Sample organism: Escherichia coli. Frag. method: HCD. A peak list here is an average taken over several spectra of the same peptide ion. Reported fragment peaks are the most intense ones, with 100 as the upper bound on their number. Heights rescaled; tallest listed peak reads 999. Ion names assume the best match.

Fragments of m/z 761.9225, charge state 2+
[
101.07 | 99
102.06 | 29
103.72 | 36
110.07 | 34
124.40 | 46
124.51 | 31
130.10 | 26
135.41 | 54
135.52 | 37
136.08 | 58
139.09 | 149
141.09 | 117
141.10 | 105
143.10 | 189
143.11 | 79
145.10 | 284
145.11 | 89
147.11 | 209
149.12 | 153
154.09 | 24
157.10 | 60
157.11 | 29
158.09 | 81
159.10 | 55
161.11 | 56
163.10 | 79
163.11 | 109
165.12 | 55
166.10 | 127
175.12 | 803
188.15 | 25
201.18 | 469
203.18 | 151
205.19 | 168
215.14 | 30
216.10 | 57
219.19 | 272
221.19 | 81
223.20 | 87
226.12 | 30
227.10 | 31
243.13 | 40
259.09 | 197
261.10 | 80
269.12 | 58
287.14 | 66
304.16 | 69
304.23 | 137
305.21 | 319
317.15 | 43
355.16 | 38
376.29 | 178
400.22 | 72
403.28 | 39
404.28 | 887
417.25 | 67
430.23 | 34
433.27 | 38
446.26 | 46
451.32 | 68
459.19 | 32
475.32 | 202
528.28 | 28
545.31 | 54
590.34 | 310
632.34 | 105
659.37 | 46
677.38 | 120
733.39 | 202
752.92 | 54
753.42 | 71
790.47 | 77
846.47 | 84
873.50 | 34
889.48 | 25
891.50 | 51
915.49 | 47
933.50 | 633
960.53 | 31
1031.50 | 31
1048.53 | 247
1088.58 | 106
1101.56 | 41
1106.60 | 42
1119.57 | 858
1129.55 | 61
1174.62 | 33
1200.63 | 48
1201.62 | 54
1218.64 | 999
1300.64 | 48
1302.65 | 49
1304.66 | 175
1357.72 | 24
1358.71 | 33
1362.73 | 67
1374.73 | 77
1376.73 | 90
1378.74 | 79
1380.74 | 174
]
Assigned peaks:
ion	m/z
y1 +R	175.12
y2 +E	304.16
y3 +L	417.25
y4 +Q	545.31
y5 +S	632.34
y6 +T	733.39
y7 +I	846.47
y8 +S	933.50
y9 +D	1048.53
y10 +A	1119.57
b1 +(itraq8)-V	404.28
b2 +A	475.32
b3 +D	590.34
b4 +S	677.38
b5 +I	790.47
b6 +T	891.50
b8 +SQ	1106.60
y1-H2O	157.11
y1-NH3	158.09
y2-NH3	287.14
y3-NH3	400.22
y4-NH3	528.28
y8-H2O	915.49
y9-NH3	1031.50
y10-H2O	1101.56
b4-H2O	659.37
b6-H2O	873.50
b7-H2O	960.53
a1	376.29
parent-H2O++	752.92
parent-NH3++	753.42
internal IT	215.14
internal SQ	216.10
internal LE	243.13
internal TSQ	317.15
internal ITSQ	430.23
Imm-Q	101.07
Imm-E	102.06
whole tag	305.21
Likeliest peptide: (itraq8)-VADSITSQLER, probability 99%
Modified residues: an iTRAQ 8-plex tag on the N-terminus; Formula: C57[13C]7H111N18[15N]O23; Calculated monoisotopic mass: 1521.8305 Da; Share of listed intensity explained: 49%; Bonds covered: 10 of 10; Protein's organism: Escherichia coli